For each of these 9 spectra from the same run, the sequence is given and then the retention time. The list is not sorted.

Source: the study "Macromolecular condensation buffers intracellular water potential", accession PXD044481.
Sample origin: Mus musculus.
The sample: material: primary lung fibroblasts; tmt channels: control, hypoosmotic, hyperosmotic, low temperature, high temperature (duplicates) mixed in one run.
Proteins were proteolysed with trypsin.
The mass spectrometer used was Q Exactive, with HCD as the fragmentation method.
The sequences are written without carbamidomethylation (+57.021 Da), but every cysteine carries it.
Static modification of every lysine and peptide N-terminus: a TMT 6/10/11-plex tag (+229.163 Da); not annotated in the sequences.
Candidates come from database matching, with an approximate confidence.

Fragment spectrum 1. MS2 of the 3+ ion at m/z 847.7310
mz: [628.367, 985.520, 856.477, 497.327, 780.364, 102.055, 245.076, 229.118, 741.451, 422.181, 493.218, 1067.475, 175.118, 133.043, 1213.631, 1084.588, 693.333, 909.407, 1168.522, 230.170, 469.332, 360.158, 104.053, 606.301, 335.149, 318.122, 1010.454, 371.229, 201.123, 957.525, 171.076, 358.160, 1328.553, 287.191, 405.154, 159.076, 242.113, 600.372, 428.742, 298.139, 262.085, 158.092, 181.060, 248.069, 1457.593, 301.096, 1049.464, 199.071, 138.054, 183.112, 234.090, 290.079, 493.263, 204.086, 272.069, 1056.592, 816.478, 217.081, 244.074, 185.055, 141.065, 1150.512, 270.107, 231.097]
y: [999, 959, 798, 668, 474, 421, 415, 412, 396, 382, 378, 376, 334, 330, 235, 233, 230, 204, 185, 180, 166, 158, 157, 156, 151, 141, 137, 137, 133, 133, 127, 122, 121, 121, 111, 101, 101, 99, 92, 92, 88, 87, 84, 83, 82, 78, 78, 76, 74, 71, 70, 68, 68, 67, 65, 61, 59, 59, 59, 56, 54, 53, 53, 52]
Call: GPIMLDEVECTGTESSLASCR
Posterior probability: 99%
Assignments:
| m/z | ion |
|---|---|
| 628.367 | b4 |
| 985.520 | b7 |
| 856.477 | b6 |
| 497.327 | b3 |
| 780.364 | y7 |
| 102.055 | E immonium |
| 245.076 | internal DE |
| 229.118 | internal LD |
| 741.451 | b5 |
| 422.181 | y3 |
| 493.218 | y4 |
| 1067.475 | y10 |
| 175.118 | y1 |
| 133.043 | C(cam) immonium |
| 1213.631 | b9 |
| 1084.588 | b8 |
| 693.333 | y6 |
| 909.407 | y8 |
| 1168.522 | y11 |
| 230.170 | tag ion |
| 469.332 | a3 |
| 360.158 | internal MLD |
| 104.053 | M immonium |
| 606.301 | y5 |
| 335.149 | y2 |
| 318.122 | y2-NH3 |
| 1010.454 | y9 |
| 201.123 | internal SL |
| 957.525 | a7 |
| 358.160 | internal LDE |
| 1328.553 | y12 |
| 287.191 | b1 |
| 405.154 | y3-NH3 |
| 159.076 | internal TG |
| 600.372 | a4 |
| 262.085 | internal CT |
| 158.092 | y1-NH3 |
| 248.069 | internal SC |
| 1457.593 | y13 |
| 1049.464 | y10-H2O |
| 199.071 | internal ES-H2O |
| 183.112 | internal SL-H2O |
| 234.090 | internal CT-CO |
| 290.079 | internal EC |
| 272.069 | internal EC-H2O |
| 1056.592 | a8 |
| 217.081 | internal ES |
| 244.074 | internal CT-H2O |
| 141.065 | internal TG-H2O |
| 1150.512 | y11-H2O |
| 231.097 | internal TE |
RT: 119.5 min

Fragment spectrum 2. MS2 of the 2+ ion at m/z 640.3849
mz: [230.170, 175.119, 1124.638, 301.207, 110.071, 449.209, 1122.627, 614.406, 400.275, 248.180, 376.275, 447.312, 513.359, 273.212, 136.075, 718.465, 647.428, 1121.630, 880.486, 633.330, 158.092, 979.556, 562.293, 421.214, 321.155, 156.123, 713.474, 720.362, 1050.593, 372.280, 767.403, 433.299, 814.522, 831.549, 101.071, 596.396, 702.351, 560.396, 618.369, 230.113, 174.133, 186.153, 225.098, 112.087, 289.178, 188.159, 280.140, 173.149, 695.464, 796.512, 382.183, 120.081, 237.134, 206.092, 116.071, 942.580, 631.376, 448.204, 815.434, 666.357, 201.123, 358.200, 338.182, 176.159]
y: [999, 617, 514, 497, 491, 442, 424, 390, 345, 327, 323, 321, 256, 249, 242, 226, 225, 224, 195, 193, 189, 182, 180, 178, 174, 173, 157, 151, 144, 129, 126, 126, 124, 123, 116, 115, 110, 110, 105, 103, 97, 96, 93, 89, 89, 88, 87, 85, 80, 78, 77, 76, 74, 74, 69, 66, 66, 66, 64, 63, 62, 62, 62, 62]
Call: AVLTVTQYR
Posterior probability: 90%
Assignments:
| m/z | ion |
|---|---|
| 230.170 | tag ion |
| 175.119 | y1 |
| 301.207 | b1 |
| 449.209 | y3-NH3 |
| 614.406 | b4 |
| 400.275 | b2 |
| 513.359 | b3 |
| 273.212 | a1 |
| 136.075 | Y immonium |
| 880.486 | y7 |
| 158.092 | y1-NH3 |
| 979.556 | y8 |
| 321.155 | y2-NH3 |
| 713.474 | b5 |
| 372.280 | a2 |
| 767.403 | y6 |
| 814.522 | b6 |
| 101.071 | Q immonium |
| 596.396 | b4-H2O |
| 112.087 | R-NH3 immonium |
| 695.464 | b5-H2O |
| 796.512 | b6-H2O |
| 942.580 | b7 |
| 631.376 | p-H2O++ |
| 666.357 | y5 |
| 338.182 | y2 |
RT: 86.7 min

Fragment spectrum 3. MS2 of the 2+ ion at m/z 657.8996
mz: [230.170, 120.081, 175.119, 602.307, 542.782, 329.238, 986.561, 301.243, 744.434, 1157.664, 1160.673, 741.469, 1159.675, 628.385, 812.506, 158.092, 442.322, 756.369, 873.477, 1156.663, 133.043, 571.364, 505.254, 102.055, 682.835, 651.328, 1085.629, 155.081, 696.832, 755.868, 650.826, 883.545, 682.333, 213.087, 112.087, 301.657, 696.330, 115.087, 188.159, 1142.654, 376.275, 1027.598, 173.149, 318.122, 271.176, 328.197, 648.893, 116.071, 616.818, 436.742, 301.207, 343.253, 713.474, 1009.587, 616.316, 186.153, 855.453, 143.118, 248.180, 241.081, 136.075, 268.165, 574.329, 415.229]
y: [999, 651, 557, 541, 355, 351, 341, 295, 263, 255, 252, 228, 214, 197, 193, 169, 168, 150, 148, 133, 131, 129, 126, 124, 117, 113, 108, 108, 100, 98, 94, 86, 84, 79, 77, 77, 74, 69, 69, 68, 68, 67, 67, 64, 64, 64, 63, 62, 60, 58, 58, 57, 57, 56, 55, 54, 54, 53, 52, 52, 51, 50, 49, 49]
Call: VLEGLAASGLR
Posterior probability: 99%
Assignments:
| m/z | ion |
|---|---|
| 230.170 | tag ion |
| 175.119 | y1 |
| 329.238 | b1 |
| 986.561 | y10 |
| 301.243 | a1 |
| 744.434 | y8 |
| 741.469 | b5 |
| 628.385 | b4 |
| 812.506 | b6 |
| 158.092 | y1-NH3 |
| 442.322 | b2 |
| 873.477 | y9 |
| 571.364 | b3 |
| 102.055 | E immonium |
| 883.545 | b7 |
| 112.087 | R-NH3 immonium |
| 1027.598 | b9 |
| 271.176 | y2-NH3 |
| 328.197 | y3-NH3 |
| 648.893 | p-H2O++ |
| 713.474 | a5 |
| 1009.587 | b9-H2O |
| 574.329 | y6 |
| 415.229 | y4-NH3 |
RT: 121.5 min

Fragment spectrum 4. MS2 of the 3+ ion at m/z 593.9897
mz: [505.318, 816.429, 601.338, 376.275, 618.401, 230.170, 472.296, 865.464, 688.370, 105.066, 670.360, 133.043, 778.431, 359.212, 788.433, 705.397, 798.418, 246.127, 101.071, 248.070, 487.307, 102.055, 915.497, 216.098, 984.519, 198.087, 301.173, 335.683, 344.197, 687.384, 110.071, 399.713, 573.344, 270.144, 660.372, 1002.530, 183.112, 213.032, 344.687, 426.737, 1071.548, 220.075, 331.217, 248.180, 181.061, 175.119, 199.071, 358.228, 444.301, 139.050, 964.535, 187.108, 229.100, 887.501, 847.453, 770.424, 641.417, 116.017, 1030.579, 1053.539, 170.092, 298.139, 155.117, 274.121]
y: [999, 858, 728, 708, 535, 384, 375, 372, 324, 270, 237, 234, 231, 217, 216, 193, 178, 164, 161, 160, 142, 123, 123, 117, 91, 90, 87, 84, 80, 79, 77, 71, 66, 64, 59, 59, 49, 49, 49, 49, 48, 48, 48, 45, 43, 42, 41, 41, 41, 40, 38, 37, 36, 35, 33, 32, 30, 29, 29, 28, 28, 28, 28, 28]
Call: ELESQVSCLEK
Posterior probability: 99%
Assignments:
| m/z | ion |
|---|---|
| 505.318 | y2 |
| 816.429 | b5 |
| 601.338 | b3 |
| 376.275 | y1 |
| 618.401 | y3 |
| 230.170 | tag ion |
| 472.296 | b2 |
| 865.464 | y5 |
| 688.370 | b4 |
| 670.360 | b4-H2O |
| 133.043 | C(cam) immonium |
| 778.431 | y4 |
| 359.212 | b1 |
| 788.433 | a5 |
| 798.418 | b5-H2O |
| 246.127 | internal CL-CO |
| 101.071 | Q immonium |
| 248.070 | internal SC |
| 487.307 | y2-H2O |
| 102.055 | E immonium |
| 915.497 | b6 |
| 216.098 | internal SQ |
| 984.519 | b7-H2O |
| 198.087 | internal SQ-H2O |
| 573.344 | a3 |
| 660.372 | a4 |
| 1002.530 | b7 |
| 220.075 | internal SC-CO |
| 331.217 | a1 |
| 444.301 | a2 |
| 964.535 | y6 |
| 187.108 | internal VS |
| 887.501 | a6 |
| 847.453 | y5-H2O |
| 274.121 | internal CL |
RT: 93.4 min

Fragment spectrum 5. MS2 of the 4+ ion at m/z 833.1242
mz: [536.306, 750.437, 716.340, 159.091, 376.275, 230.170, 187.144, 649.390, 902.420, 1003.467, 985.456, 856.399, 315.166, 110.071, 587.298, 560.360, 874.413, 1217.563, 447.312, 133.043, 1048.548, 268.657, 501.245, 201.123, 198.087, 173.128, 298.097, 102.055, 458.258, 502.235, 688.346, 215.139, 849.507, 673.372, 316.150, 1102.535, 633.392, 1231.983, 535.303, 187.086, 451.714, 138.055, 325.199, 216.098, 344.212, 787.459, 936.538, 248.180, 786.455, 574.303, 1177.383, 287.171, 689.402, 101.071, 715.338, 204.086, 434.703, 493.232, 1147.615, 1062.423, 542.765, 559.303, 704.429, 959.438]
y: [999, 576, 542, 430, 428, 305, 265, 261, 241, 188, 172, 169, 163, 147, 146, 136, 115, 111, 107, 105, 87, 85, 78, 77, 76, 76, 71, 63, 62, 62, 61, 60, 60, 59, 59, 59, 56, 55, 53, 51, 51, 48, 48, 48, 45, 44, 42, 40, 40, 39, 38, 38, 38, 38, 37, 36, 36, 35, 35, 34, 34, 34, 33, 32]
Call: NNEEWTVDSCTECHCQNSVTICK
Posterior probability: 99%
Assignments:
| m/z | ion |
|---|---|
| 536.306 | y2 |
| 750.437 | y4 |
| 716.340 | b4 |
| 159.091 | W immonium |
| 376.275 | y1 |
| 230.170 | tag ion |
| 187.144 | internal TI-CO |
| 649.390 | y3 |
| 902.420 | b5 |
| 1003.467 | b6 |
| 985.456 | b6-H2O |
| 110.071 | H immonium |
| 587.298 | b3 |
| 1217.563 | b8 |
| 133.043 | C(cam) immonium |
| 268.657 | y2++ |
| 201.123 | internal TV |
| 173.128 | internal TV-CO |
| 298.097 | internal CH |
| 102.055 | E immonium |
| 458.258 | b2 |
| 688.346 | a4 |
| 215.139 | internal TI |
| 849.507 | y5 |
| 316.150 | internal TVD |
| 1102.535 | b7 |
| 1231.983 | b18-H2O++ |
| 325.199 | y3++ |
| 344.212 | b1 |
| 936.538 | y6 |
| 101.071 | Q immonium |
| 559.303 | a3 |
RT: 89.6 min

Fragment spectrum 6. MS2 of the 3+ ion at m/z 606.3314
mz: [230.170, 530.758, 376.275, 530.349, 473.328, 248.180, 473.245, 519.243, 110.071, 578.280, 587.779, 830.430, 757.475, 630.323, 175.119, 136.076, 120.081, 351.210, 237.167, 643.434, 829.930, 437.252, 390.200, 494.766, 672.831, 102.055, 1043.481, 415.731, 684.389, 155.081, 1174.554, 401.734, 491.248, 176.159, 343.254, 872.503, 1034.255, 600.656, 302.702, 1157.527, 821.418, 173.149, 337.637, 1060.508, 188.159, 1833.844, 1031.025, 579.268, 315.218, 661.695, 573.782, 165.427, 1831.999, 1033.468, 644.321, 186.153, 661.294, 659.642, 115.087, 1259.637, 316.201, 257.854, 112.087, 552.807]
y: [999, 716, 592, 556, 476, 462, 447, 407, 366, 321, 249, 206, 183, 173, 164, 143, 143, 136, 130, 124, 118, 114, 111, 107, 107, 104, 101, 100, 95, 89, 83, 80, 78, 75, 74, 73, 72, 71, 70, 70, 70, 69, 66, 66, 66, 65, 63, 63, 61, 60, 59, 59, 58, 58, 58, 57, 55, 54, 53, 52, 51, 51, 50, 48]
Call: LSRDEDDNLGPK
Posterior probability: 99%
Assignments:
| m/z | ion |
|---|---|
| 230.170 | tag ion |
| 530.758 | b7++ |
| 376.275 | y1 |
| 530.349 | y3 |
| 473.328 | y2 |
| 473.245 | b6++ |
| 587.779 | b8++ |
| 757.475 | y5 |
| 351.210 | b4++ |
| 237.167 | y2++ |
| 643.434 | y4 |
| 672.831 | b10++ |
| 102.055 | E immonium |
| 1043.481 | b7-NH3 |
| 415.731 | b5++ |
| 684.389 | b4-NH3 |
| 155.081 | internal GP |
| 1174.554 | b8 |
| 343.254 | b1 |
| 872.503 | y6 |
| 600.656 | p-NH3+++ |
| 1157.527 | b8-NH3 |
| 1060.508 | b7 |
| 579.268 | b8-NH3++ |
| 644.321 | b9++ |
| 112.087 | R-NH3 immonium |
RT: 69.2 min

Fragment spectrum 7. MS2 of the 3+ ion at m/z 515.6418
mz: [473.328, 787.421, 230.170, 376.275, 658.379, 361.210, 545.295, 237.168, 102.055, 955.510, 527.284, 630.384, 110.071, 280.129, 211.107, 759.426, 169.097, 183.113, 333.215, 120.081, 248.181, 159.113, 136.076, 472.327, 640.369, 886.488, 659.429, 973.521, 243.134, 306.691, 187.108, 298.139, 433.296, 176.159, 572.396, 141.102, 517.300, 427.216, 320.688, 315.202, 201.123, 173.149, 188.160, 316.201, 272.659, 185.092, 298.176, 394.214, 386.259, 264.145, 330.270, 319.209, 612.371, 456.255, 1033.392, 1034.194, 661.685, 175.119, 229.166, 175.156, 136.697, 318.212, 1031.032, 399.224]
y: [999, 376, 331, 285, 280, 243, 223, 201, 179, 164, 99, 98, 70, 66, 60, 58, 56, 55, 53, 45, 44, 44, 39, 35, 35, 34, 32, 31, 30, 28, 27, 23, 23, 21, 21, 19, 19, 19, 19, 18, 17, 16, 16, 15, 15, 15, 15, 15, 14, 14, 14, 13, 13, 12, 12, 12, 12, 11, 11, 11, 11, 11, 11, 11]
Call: MPSLEVSVPK
Posterior probability: 99%
Assignments:
| m/z | ion |
|---|---|
| 473.328 | y2 |
| 787.421 | b5 |
| 230.170 | tag ion |
| 376.275 | y1 |
| 658.379 | b4 |
| 361.210 | b1 |
| 545.295 | b3 |
| 237.168 | y2++ |
| 102.055 | E immonium |
| 955.510 | b7-H2O |
| 527.284 | b3-H2O |
| 630.384 | a4 |
| 759.426 | a5 |
| 169.097 | internal VS-H2O |
| 183.113 | internal SL-H2O |
| 333.215 | a1 |
| 159.113 | internal VS-CO |
| 640.369 | b4-H2O |
| 886.488 | b6 |
| 659.429 | y4 |
| 973.521 | b7 |
| 243.134 | internal LE |
| 187.108 | internal VS |
| 572.396 | y3 |
| 517.300 | a3 |
| 427.216 | internal PSLE |
| 201.123 | internal SL |
| 185.092 | internal PS |
| 298.176 | internal PSL |
RT: 120.8 min

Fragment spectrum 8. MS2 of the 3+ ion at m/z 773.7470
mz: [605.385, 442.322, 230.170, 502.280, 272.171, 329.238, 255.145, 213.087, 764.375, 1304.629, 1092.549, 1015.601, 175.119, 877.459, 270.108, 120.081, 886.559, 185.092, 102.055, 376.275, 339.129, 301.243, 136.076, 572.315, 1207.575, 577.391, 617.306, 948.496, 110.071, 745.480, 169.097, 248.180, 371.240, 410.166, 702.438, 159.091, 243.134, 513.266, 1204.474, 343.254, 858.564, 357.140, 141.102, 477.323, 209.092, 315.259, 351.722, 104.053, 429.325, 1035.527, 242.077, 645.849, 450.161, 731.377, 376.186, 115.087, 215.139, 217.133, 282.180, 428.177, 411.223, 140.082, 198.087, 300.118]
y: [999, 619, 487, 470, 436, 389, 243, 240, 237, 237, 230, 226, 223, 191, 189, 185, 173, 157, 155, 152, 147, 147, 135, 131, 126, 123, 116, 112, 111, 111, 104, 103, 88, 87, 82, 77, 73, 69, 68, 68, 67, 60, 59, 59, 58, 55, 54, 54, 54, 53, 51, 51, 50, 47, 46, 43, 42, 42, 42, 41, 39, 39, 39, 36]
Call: VLYPALEPDGSALFDMVPR
Posterior probability: 99%
Assignments:
| m/z | ion |
|---|---|
| 605.385 | b3 |
| 442.322 | b2 |
| 230.170 | tag ion |
| 502.280 | y4 |
| 272.171 | y2 |
| 329.238 | b1 |
| 255.145 | y2-NH3 |
| 213.087 | internal PD |
| 764.375 | y6 |
| 1304.629 | y12 |
| 1092.549 | y10 |
| 1015.601 | b7 |
| 175.119 | y1 |
| 877.459 | y7 |
| 270.108 | internal PDG |
| 120.081 | F immonium |
| 886.559 | b6 |
| 185.092 | internal PD-CO |
| 102.055 | E immonium |
| 301.243 | a1 |
| 136.076 | Y immonium |
| 1207.575 | y11 |
| 577.391 | a3 |
| 617.306 | y5 |
| 948.496 | y8 |
| 169.097 | internal PA |
| 371.240 | y3 |
| 702.438 | b4 |
| 243.134 | internal LE |
| 858.564 | a6 |
| 357.140 | internal PDGS |
| 141.102 | internal PA-CO |
| 104.053 | M immonium |
| 1035.527 | y9 |
| 376.186 | internal LFD |
| 215.139 | internal LE-CO |
| 282.180 | internal PAL |
| 428.177 | internal PDGSA |
| 411.223 | internal PALE |
RT: 146.4 min

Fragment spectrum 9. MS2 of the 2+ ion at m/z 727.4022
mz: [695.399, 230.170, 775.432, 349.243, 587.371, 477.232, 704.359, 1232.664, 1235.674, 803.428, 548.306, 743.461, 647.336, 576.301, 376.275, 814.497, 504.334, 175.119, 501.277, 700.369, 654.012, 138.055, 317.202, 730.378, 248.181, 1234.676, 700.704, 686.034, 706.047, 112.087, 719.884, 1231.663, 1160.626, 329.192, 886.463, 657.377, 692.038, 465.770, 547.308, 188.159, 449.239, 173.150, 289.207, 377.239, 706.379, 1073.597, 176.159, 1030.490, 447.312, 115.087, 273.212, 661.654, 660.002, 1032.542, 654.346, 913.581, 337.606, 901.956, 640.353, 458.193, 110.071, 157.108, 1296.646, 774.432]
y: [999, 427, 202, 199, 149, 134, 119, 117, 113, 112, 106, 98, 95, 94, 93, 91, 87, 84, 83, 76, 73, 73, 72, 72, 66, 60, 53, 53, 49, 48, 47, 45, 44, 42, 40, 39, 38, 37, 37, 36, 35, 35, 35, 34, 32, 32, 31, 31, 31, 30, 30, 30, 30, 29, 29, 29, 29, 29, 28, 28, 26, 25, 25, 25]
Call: SCVAGVM[Oxidation]GAK
Posterior probability: 90%
Assignments:
| m/z | ion |
|---|---|
| 695.399 | p-CH4SO++ |
| 230.170 | tag ion |
| 775.432 | a6 |
| 587.371 | y4-CH4SO |
| 477.232 | b2 |
| 704.359 | b5 |
| 803.428 | b6 |
| 548.306 | a3 |
| 743.461 | y6-CH4SO |
| 647.336 | b4 |
| 576.301 | b3 |
| 376.275 | y1 |
| 814.497 | y7-CH4SO |
| 504.334 | y3 |
| 317.202 | b1 |
| 886.463 | b7-CH4SO |
| 449.239 | a2 |
| 289.207 | a1 |
| 1073.597 | y9-CH4SO |
| 447.312 | y2 |
RT: 65.1 min